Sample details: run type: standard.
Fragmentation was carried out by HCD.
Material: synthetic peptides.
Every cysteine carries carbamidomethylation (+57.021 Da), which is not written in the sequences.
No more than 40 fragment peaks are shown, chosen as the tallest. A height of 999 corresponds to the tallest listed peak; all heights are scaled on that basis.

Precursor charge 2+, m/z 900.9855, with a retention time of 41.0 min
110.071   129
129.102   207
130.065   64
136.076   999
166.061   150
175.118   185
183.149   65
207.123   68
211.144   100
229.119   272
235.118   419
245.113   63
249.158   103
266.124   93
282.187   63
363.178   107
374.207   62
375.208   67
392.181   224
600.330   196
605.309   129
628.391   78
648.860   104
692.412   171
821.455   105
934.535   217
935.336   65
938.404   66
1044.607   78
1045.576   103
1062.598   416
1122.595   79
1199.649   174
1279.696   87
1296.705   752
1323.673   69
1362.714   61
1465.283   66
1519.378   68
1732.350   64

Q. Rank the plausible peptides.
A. LDYIPHQLELKFER
Assignment confidence: high, 99%

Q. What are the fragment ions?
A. 175.12 y1 | 692.41 y5 | 821.46 y6 | 934.54 y7 | 1062.60 y8 | 1199.65 y9 | 600.33 y9^2 | 1296.71 y10 | 648.86 y10^2 | 229.12 b2 | 392.18 b3 | 1045.58 y8-NH3 | 1279.70 y10-NH3 | 183.15 int IP-CO | 207.12 int PH-CO | 211.14 int IP | 235.12 int PH | 266.12 int HQ | 363.18 int PHQ | 374.21 int YIP | 110.07 immonium H | 136.08 immonium Y

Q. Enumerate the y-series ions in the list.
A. y1, y5, y6, y7, y8, y9 and y10.